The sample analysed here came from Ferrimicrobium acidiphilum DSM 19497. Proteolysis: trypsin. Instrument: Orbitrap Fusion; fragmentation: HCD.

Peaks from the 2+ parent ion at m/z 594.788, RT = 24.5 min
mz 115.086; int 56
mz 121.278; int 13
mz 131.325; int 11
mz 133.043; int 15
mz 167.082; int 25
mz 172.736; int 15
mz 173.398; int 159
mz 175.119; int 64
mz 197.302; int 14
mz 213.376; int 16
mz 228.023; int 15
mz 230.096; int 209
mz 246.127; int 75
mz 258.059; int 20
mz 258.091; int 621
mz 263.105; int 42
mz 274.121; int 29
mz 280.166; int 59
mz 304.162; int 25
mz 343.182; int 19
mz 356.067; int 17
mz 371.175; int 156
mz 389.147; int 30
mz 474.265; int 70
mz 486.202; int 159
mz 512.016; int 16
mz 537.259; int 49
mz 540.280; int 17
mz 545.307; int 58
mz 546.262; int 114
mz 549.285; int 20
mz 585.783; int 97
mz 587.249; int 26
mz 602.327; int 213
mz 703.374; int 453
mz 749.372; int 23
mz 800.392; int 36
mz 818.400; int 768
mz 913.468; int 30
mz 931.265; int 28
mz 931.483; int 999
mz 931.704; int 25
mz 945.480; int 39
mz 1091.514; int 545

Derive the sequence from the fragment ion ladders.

Taking the precursor at m/z 594.788 with its charge of 2+, we get a neutral mass of 1187.561 Da.

Reading the y ions from the C-terminus, with water plus a proton (19.018) as the start:
y1 175.119: +156.101 = R
y2 304.162: +129.043 = E
y4 474.265: +170.103 = a mass that would fit A + V, or G + L/I
y5 545.307: +71.042 = A
y6 602.327: +57.020 = G
y7 703.374: +101.047 = T
y8 818.400: +115.026 = D
y9 931.483: +113.083 = L/I
y10 1091.514: +160.031 = C(+57.02)
Interval from the last y ion to the full peptide (MH+): 97.05 = P

In the b series, reading runs from the N-terminus and begins at a proton (1.007):
b2 258.091: +257.084 = a mass that would fit C(+57.02) + P, or E + Q
b3 371.175: +113.084 = L/I
b4 486.202: +115.027 = D
b5 587.249: +101.047 = T

What the steps support is PC(+57.02)LDTGA{170.103}ER; they leave the rest open. Each L may be isoleucine.

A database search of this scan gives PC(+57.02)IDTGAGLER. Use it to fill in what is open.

GL accounts for the 170.103 gap (calc. 170.106).
Whole peptide: calculated 1187.560 Da, measured 1187.561.

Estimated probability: 0.99
Fragment annotation: 175.119 [y1] | 304.162 [y2] | 474.265 [y4] | 545.307 [y5] | 602.327 [y6] | 703.374 [y7] | 818.400 [y8] | 931.483 [y9] | 1091.514 [y10] | 546.262 [y10^2] | 258.091 [b2] | 371.175 [b3] | 486.202 [b4] | 587.249 [b5] | 800.392 [y8-H2O] | 913.468 [y9-H2O] | 537.259 [y10-H2O^2] | 230.096 [a2] | 343.182 [a3] | 585.783 [precursor-H2O^2] | 246.127 [int(C(+57.02)I-CO)] | 274.121 [int(C(+57.02)I)] | 389.147 [int(C(+57.02)ID)] | 133.043 [immonium C(cam)]